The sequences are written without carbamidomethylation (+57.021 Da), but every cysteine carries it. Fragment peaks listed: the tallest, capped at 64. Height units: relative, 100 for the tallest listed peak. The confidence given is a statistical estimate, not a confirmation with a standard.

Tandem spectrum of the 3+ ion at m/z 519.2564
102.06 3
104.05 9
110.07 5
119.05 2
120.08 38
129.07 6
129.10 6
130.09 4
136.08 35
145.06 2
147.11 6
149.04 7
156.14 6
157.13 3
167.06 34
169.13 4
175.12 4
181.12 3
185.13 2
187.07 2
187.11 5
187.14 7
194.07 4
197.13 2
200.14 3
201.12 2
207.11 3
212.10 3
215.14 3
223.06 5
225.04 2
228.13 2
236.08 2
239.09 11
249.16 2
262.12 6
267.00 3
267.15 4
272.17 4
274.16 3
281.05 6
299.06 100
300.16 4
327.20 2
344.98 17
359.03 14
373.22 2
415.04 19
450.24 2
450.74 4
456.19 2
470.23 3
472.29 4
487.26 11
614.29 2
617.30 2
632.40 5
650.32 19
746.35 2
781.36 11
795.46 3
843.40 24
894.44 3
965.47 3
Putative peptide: GSFGELALMYNTPR
Chance of being right: 99%
PTMs: none | Molecular formula: C69H106N18O21S | Theoretical neutral mass: 1554.7501 Da | Matched intensity: 29% | Backbone bonds with an ion: 8 of 13 | Neutral mass: 1554.747 Da
Peak annotations: E immonium = 102.06; M immonium = 104.05; F immonium = 120.08; Y immonium = 136.08; b2 = 145.06; y1 = 175.12; y2 = 272.17; GEL internal = 300.16; y3 = 373.22; y4-NH3 = 470.23; y4 = 487.26; y5 = 650.32; y6 = 781.36; y7 = 894.44

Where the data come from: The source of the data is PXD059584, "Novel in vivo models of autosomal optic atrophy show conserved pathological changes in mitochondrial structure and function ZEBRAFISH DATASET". Sample organism: Danio rerio. Experimental condition: material: larval heads. The proteins underwent trypsin digestion. Mass spectrometer used: Q Exactive. Multiply charged fragments may be listed at their singly charged m/z, since the data were charge-deconvoluted.